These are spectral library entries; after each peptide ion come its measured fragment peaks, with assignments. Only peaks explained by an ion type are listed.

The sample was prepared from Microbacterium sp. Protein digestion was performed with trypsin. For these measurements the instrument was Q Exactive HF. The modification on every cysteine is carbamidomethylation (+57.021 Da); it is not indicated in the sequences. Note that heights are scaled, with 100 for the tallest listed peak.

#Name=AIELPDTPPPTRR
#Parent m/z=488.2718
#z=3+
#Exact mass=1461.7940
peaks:
102.055 3 (E immonium)
157.134 100 (a2)
171.113 3 (TP-CO internal)
175.119 21 (y1)
185.129 43 (b2)
199.110 2 (TP internal)
213.086 12 (PD internal)
215.139 14 (IE-CO internal)
243.134 6 (IE internal)
314.133 7 (PDT internal)
314.172 17 (b3)
412.742 3 (y7^2+)
518.776 11 (y9^2+)
549.312 2 (PPPTR internal)
609.347 3 (y5-NH3)
626.375 7 (y5)
639.846 3 (y11^2+)
706.403 8 (y6-NH3)
723.431 6 (y6)
922.478 2 (y8-NH3)
//
P(correct): 99%

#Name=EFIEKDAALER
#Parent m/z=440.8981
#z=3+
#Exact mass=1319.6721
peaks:
102.055 28 (a1)
112.088 5 (R-NH3 immonium)
120.081 88 (F immonium)
157.133 78 (AL-CO internal)
158.093 8 (y1-NH3)
175.119 100 (y1)
185.128 43 (AL internal)
215.139 19 (IE-CO internal)
240.134 27 (EK-H2O internal)
243.134 9 (IE internal)
249.123 48 (a2)
258.109 6 (DAA internal)
258.145 6 (EK internal)
259.109 5 (b2-H2O)
287.137 5 (y2-NH3)
304.163 52 (y2)
372.191 6 (b3-H2O)
373.173 9 (b6-NH3^2+)
400.220 5 (y3-NH3)
417.246 83 (y3)
444.211 7 (b8-NH3^2+)
486.256 5 (IEKD internal)
488.282 49 (y4)
559.324 34 (y5)
674.348 52 (y6)
744.357 25 (b6-H2O)
802.433 8 (y7)
931.482 5 (y8)
//
P(correct): 99%

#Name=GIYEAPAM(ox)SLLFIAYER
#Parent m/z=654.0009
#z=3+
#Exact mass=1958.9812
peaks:
136.076 100 (Y immonium)
141.102 9 (AP-CO internal)
143.118 78 (a2)
169.097 9 (AP internal)
171.113 20 (b2)
173.129 23 (SL-CO internal)
175.119 52 (y1)
201.124 7 (SL internal)
265.119 13 (YE-CO internal)
293.114 25 (YE internal)
316.133 24 (PAM(ox) internal)
334.177 10 (b3)
467.222 18 (y3)
516.241 7 (b5-H2O)
538.263 63 (y4)
651.348 41 (y5)
798.414 65 (y6)
911.501 49 (y7)
1111.616 11 (y9)
//
P(correct): 99%